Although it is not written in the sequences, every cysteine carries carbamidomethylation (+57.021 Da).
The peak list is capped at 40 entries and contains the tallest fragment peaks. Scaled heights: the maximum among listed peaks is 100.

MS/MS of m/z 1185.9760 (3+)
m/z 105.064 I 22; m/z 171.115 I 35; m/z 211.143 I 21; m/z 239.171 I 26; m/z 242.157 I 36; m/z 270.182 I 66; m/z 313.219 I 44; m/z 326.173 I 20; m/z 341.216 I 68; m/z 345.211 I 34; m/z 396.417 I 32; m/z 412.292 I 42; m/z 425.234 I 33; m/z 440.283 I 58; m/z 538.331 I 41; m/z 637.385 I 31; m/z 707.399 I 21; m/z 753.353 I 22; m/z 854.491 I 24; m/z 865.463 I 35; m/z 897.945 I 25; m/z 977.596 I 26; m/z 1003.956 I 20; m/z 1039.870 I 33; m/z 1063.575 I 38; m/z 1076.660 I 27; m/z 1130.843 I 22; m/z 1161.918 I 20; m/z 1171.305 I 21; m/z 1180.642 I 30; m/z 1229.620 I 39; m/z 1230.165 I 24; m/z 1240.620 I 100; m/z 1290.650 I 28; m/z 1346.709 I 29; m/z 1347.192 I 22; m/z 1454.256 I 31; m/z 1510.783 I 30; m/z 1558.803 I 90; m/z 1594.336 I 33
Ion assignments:
- 345.211: y3
- 1240.620: y23 2+
- 1346.709: y25 2+
- 1558.803: y29 2+
- 1594.336: y30 2+
- 270.182: b3
- 440.283: b5
- 977.596: b10
- 1076.660: b11
- 412.292: a5
- 341.216: QVL internal
- 425.234: PIDV internal
- 637.385: PIDVIV internal
Interpretation: VGLVAPIDVIVPPGNTGLDPSQTSFFQVLNIPTK + a sodium ion in place of a proton (+21.982 Da) (site open), probability 40%; alternatively another sequence or form, probability 60%

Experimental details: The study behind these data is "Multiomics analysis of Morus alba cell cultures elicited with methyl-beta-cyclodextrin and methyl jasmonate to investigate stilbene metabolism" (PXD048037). Taxonomy: Morus alba. Proteins were proteolysed with trypsin. Fragmentation: CID; instrument: 6550 iFunnel Q-TOF LC/MS.